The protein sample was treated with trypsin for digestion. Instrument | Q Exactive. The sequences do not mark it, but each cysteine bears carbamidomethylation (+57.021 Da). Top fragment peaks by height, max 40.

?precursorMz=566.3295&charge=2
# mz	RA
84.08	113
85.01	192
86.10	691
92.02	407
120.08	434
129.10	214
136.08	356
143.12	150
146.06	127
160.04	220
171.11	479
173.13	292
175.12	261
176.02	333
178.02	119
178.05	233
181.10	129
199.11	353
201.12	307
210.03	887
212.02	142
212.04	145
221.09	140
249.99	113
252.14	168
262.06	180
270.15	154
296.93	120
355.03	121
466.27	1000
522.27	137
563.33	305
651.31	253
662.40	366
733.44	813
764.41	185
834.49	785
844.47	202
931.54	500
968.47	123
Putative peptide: LSPTAVQIFR [99%]
Calculated monoisotopic mass: 1130.6448 Da; Error: -0.3 ppm; Intensity explained: 59%; Bonds covered: 6 of 9; Stretches of unproven order: L1-S2, Q7-F9
Explained peaks: y1 (175.12), y4 (563.33), y5 (662.40), y6 (733.44), y7 (834.49), y8 (931.54), y8++ (466.27), b2 (201.12), a2 (173.13), internal AV-CO (143.12), internal AV (171.11), internal PT-H2O (181.10), internal PT (199.11), internal PTA-H2O (252.14), internal PTA (270.15), immonium L/I (86.10), immonium F (120.08)